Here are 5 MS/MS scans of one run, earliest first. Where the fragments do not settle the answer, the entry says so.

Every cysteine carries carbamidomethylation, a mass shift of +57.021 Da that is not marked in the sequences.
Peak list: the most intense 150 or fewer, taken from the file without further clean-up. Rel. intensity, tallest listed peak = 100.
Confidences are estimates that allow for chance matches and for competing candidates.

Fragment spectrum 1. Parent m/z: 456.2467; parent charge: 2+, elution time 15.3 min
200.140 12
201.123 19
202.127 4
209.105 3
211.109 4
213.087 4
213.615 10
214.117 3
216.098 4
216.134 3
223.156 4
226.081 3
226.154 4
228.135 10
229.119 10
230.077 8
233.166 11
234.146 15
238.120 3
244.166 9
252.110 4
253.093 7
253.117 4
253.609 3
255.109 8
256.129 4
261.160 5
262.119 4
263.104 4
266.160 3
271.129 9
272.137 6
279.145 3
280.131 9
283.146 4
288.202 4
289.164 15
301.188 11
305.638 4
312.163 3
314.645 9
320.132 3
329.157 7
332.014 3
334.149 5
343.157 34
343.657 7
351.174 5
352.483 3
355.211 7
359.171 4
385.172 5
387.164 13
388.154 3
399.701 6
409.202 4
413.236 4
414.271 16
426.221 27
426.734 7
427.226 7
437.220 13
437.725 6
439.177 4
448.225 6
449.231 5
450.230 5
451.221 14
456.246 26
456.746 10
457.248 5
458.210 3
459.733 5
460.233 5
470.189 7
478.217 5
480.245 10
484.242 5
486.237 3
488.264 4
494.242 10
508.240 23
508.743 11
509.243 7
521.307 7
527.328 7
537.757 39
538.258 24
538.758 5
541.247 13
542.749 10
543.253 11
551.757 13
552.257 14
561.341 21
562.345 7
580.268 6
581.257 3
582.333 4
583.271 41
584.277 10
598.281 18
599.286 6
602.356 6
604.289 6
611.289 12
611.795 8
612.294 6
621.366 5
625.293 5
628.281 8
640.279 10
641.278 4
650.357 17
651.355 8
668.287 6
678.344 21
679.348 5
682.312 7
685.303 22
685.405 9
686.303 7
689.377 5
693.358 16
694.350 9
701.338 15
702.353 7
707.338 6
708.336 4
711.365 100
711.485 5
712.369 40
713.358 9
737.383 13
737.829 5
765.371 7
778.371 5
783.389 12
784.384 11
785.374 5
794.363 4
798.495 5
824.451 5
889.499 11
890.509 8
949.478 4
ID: SILNVESK + a sodium ion in place of a proton (+21.982 Da) (site open)
Confidence in the match: 90%
Species: Galleria mellonella
Ions assigned: 711.365 = y6, 712.369 = y6 iso1, 456.246 = p 2+, 678.344 = b6, 201.123 = b2, 598.281 = y5, 693.358 = y6-H2O, 234.146 = y2, 737.383 = a7, 456.746 = p 2+ iso1, 765.371 = b7, 599.286 = y5 iso1, 580.268 = y5-H2O, 679.348 = b6 iso1, 484.242 = y4, 824.451 = y7, 457.248 = p 2+ iso2, 385.172 = y3, 202.127 = b2 iso1, 581.257 = y5-NH3, 216.134 = y2-H2O

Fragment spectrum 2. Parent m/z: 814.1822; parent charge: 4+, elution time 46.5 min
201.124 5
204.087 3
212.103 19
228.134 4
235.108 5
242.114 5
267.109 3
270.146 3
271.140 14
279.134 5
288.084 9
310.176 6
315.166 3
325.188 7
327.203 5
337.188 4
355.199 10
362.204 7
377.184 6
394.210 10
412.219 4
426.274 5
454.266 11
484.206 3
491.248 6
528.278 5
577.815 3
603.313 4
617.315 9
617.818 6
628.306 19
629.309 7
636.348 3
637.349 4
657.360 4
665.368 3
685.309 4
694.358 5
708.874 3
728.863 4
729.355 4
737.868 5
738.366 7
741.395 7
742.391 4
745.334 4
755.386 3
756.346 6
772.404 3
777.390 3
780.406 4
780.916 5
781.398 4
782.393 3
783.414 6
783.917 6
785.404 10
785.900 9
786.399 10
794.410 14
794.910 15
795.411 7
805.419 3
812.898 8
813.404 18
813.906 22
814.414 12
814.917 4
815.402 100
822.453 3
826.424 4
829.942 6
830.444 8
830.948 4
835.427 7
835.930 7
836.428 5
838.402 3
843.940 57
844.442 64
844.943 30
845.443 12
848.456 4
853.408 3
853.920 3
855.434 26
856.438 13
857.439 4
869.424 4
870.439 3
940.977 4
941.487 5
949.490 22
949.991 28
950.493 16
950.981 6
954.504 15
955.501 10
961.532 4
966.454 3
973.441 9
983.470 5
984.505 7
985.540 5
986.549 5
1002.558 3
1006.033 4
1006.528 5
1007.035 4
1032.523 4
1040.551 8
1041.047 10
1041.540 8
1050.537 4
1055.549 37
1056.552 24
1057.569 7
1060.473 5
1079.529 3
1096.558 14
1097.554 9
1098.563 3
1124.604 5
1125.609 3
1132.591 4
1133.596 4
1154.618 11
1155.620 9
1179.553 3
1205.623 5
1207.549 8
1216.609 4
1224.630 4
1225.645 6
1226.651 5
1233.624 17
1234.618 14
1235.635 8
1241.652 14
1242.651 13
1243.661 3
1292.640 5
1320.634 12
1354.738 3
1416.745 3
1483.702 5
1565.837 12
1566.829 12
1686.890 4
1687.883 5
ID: NGVYNHAINLHPGSLVPNLSVTVNIHESQK via the M+2 peak
Confidence in the match: 99%
Formula: C143H227N43O44; Species: Galleria mellonella; Order taken from the database: N1-V3, Y4-H6, P17-N18, S28-K30
Ions assigned: 844.442 = b16 2+ iso1, 843.940 = b16 2+, 1055.549 = y9, 844.943 = b16 2+ iso2, 949.991 = b18 2+ iso1, 855.434 = y7, 1056.552 = y9 iso1, 949.490 = b18 2+, 628.306 = y5, 212.103 = internal PN, 1233.624 = b11, 950.493 = b18 2+ iso2, 794.910 = b15 2+ iso1, 954.504 = y8, 1096.558 = b10, 1234.618 = b11 iso1, 1241.652 = y11, 271.140 = b3, 794.410 = b15 2+, 1242.651 = y11 iso1, 856.438 = y7 iso1, 845.443 = b16 2+ iso3, 1566.829 = y14 iso1, 1565.837 = y14, 454.266 = internal PGSLV, 1154.618 = y10, 1041.047 = b20-H2O 2+ iso1, 785.404 = b15-H2O 2+, 955.501 = y8 iso1, 355.199 = internal PGSL, 786.399 = b15-H2O 2+ iso2, 1155.620 = y10 iso1, 1097.554 = b10 iso1, 617.315 = b11 2+, 785.900 = b15-H2O 2+ iso1, 1041.540 = b20-H2O 2+ iso2, 1040.551 = b20-H2O 2+, 835.930 = b16-NH3 2+ iso1, 325.188 = internal PNL, 741.395 = y6, 362.204 = y3, 795.411 = b15 2+ iso2, 835.427 = b16-NH3 2+, 629.309 = y5 iso1, 738.366 = b14 2+ iso1, 617.818 = b11 2+ iso1, 783.917 = y14 2+ iso1, 756.346 = b7, 783.414 = y14 2+, 491.248 = y4, 377.184 = internal VYN, 242.114 = internal PGS, 983.470 = b9, 201.124 = internal SL, 941.487 = b18-NH3 2+ iso1, 694.358 = b13 2+, 737.868 = b14 2+, 836.428 = b16-NH3 2+ iso2, 528.278 = y9 2+, 1205.623 = a11, 1006.528 = b19 2+ iso1, 1687.883 = b16 iso1, 327.203 = internal VNI, 685.309 = b6, 869.424 = b8, 857.439 = y7 iso2, 1216.609 = b11-NH3, 728.863 = b14-H2O 2+, 729.355 = b14-NH3 2+, 940.977 = b18-NH3 2+, 228.134 = internal IN, 1224.630 = y11-NH3, 1007.035 = b19 2+ iso2, 1686.890 = b16, 961.532 = y18 2+, 412.219 = internal PNLS, 1006.033 = b19 2+, 1079.529 = b10-NH3, 966.454 = b9-NH3, 315.166 = internal NLS, 577.815 = y10 2+, 267.109 = internal HE, 1098.563 = b10 iso2, 1243.661 = y11 iso2, 838.402 = y7-NH3, 1354.738 = y12

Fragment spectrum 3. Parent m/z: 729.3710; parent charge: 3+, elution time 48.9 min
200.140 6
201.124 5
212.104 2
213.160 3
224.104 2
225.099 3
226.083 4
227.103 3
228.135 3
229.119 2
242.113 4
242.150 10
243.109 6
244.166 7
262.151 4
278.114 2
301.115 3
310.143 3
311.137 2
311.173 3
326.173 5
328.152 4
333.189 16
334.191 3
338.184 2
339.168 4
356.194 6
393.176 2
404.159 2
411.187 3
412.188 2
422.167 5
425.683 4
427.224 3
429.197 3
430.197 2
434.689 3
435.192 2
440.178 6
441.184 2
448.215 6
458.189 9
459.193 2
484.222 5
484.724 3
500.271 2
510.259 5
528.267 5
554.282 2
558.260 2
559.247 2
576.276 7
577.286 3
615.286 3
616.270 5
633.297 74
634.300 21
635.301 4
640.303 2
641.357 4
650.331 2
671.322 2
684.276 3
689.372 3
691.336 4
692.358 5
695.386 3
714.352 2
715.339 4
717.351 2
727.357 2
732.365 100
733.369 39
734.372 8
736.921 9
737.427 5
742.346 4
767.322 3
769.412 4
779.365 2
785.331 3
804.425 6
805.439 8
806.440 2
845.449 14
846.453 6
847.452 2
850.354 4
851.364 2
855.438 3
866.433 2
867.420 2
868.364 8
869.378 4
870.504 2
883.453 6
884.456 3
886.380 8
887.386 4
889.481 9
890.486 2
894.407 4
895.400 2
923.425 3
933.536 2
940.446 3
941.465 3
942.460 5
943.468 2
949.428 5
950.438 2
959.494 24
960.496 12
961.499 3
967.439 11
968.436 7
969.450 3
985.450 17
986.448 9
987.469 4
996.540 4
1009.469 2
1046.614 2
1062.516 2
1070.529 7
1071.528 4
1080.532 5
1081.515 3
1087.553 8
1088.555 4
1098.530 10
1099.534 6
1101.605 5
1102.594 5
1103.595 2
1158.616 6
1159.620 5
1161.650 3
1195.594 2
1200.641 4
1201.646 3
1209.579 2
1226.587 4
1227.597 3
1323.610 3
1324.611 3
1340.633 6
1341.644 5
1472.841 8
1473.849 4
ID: GPSSEPETTVLQNIVGQDASR via the M+1 peak
Confidence in the match: 90%
Formula: C90H149N27O36; Species: Galleria mellonella; Order taken from the database: G1-S3, S4-E5, P6-E7, S20-R21
Ions assigned: 732.365 = y7, 633.297 = y6, 733.369 = y7 iso1, 959.494 = y9, 634.300 = y6 iso1, 985.450 = b10, 333.189 = y3, 845.449 = y8, 960.496 = y9 iso1, 967.439 = b10-H2O, 242.150 = internal LQ, 1098.530 = b11, 458.189 = b5, 986.448 = b10 iso1, 868.364 = b9-H2O, 734.372 = y7 iso2, 886.380 = b9, 1087.553 = y10, 576.276 = y5, 1070.529 = y10-NH3, 968.436 = b10-H2O iso1, 846.453 = y8 iso1, 448.215 = y4, 1099.534 = b11 iso1, 356.194 = internal LQN, 243.109 = internal QN, 200.140 = internal NI-CO, 1340.633 = b13, 440.178 = b5-H2O, 1341.644 = b13 iso1, 1080.532 = b11-H2O, 692.358 = y13-NH3 2+, 942.460 = y9-NH3, 201.124 = internal TV, 528.267 = internal PETTV, 616.270 = y6-NH3, 635.301 = y6 iso2, 1071.528 = y10-NH3 iso1, 1200.641 = y11, 1088.555 = y10 iso1, 641.357 = y12-H2O 2+, 328.152 = internal PET, 262.151 = y2, 1226.587 = b12, 242.113 = b3, 887.386 = b9 iso1, 715.339 = y7-NH3, 961.499 = y9 iso2, 213.160 = internal VL, 1227.597 = b12 iso1, 301.115 = internal GQD, 855.438 = y16-H2O 2+, 785.331 = b8, 615.286 = y6-H2O, 767.322 = b8-H2O, 228.135 = internal NI, 684.276 = b7, 1324.611 = b13-NH3 iso1, 429.197 = internal PETT, 1323.610 = b13-NH3, 1201.646 = y11 iso1, 227.103 = internal EP, 334.191 = y3 iso1, 311.137 = b4-H2O, 714.352 = y7-H2O, 224.104 = b3-H2O, 558.260 = y5-H2O, 943.468 = y9-NH3 iso1, 847.452 = y8 iso2, 459.193 = b5 iso1, 441.184 = b5-H2O iso1, 559.247 = y5-NH3, 430.197 = a5

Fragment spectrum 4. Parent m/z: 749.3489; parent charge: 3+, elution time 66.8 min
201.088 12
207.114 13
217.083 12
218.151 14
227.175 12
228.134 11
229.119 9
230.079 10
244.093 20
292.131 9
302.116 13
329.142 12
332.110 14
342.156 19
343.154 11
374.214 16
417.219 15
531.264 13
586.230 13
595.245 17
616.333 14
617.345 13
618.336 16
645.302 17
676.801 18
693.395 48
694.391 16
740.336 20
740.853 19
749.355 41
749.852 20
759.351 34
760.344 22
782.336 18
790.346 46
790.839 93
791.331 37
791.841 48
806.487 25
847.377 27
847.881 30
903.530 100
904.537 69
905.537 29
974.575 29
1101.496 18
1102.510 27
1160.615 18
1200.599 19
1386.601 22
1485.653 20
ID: DTMNSEWDQYAPISFQLAK via the M+2 peak
Confidence in the match: 50%
Alternatives: DTMN(deam)SEWDQYAPISFQLAK via the M+1 peak (30%); DTMNSEWDQ(deam)YAPISFQLAK via the M+1 peak (5%)
Deamidation and a 13C precursor both add about 1 Da.
Species: Galleria mellonella
Ions assigned, assuming the first: 903.530 = y8, 904.537 = y8 iso1, 693.395 = y6, 905.537 = y8 iso2, 974.575 = y9, 806.487 = y7, 218.151 = y2, 217.083 = b2

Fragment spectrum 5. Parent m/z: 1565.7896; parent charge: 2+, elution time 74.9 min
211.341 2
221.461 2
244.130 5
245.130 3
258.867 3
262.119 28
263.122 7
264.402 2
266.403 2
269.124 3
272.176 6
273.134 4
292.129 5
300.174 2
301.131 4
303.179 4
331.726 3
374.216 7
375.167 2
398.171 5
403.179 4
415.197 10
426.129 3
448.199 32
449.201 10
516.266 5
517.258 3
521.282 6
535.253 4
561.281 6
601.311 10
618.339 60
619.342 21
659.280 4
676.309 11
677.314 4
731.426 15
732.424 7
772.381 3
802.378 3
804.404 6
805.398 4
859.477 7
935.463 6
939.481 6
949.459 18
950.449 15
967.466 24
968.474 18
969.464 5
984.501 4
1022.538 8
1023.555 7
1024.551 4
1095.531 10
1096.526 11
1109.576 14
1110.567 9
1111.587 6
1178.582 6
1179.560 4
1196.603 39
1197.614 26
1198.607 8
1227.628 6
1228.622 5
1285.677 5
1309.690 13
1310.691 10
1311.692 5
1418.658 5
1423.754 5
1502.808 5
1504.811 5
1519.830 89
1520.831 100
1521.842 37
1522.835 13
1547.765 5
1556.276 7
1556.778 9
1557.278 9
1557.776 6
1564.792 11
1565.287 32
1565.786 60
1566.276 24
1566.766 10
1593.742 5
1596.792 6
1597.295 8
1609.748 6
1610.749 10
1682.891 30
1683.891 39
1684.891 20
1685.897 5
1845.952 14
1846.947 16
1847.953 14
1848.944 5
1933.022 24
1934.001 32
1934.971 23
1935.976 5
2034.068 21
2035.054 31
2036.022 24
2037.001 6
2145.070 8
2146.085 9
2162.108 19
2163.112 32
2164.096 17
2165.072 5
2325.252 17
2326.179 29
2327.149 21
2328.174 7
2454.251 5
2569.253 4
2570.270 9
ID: FNWLDKYQTSYYPLLSSYQLPFAQR via the M+2 peak
Confidence in the match: 90%
Alternatives: FNWLDKYQ(deam)TSYYPLLSSYQLPFAQR via the M+1 peak (5%)
Deamidation and a 13C precursor both add about 1 Da.
Formula: C150H210N34O40; Species: Galleria mellonella; Order taken from the database: F1-N2, P13-L14, Q24-R25
Ions assigned, assuming the first: 1520.831 = y13 iso1, 1519.830 = y13, 618.339 = y5, 1565.786 = p 2+ iso2, 1683.891 = y14 iso1, 1196.603 = y10, 1521.842 = y13 iso2, 1565.287 = p 2+ iso1, 448.199 = b3, 2163.112 = y18 iso1, 1682.891 = y14, 262.119 = b2, 1197.614 = y10 iso1, 1933.022 = y16, 967.466 = b7, 1566.276 = p 2+ iso3, 2034.068 = y17, 619.342 = y5 iso1, 1684.891 = y14 iso2, 2162.108 = y18, 949.459 = b7-H2O, 968.474 = b7 iso1, 1846.947 = y15 iso1, 731.426 = y6, 950.449 = b7-NH3, 1109.576 = y9, 1847.953 = y15 iso2, 1845.952 = y15, 1309.690 = y11, 1522.835 = y13 iso3, 676.309 = b5, 1564.792 = p 2+, 1096.526 = b8 iso1, 1610.749 = b12 iso1, 601.311 = y5-NH3, 1310.691 = y11 iso1, 1095.531 = b8, 415.197 = internal WLD, 449.201 = b3 iso1, 1556.778 = p-NH3 2+ iso1, 2146.085 = y18-NH3 iso1, 1557.278 = p-NH3 2+ iso2, 1022.538 = y8, 1198.607 = y10 iso2, 2145.070 = y18-NH3, 263.122 = b2 iso1, 859.477 = y7, 374.216 = y3, 1556.276 = p-NH3 2+, 732.424 = y6 iso1, 804.404 = b6, 1557.776 = p-NH3 2+ iso3, 1178.582 = b9-H2O, 521.282 = y4, 939.481 = a7, 1609.748 = b12, 272.176 = internal WL-CO, 561.281 = b4, 1502.808 = y13-NH3, 1848.944 = y15 iso3, 1311.692 = y11 iso2, 1685.897 = y14 iso3, 244.130 = internal DK, 292.129 = internal YQ, 535.253 = internal DKYQ, 677.314 = b5 iso1, 303.179 = y2, 659.280 = b5-NH3, 1179.560 = b9-NH3, 273.134 = internal NW-CO, 301.131 = internal NW, 245.130 = internal PF, 300.174 = internal WL

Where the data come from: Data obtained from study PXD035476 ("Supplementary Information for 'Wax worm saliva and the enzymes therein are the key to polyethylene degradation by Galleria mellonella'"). Species sampled: Galleria mellonella. Experimental condition: material: saliva; time: larva; medium: beeswax. Digest: trypsin. The measurements were made on Q Exactive HF.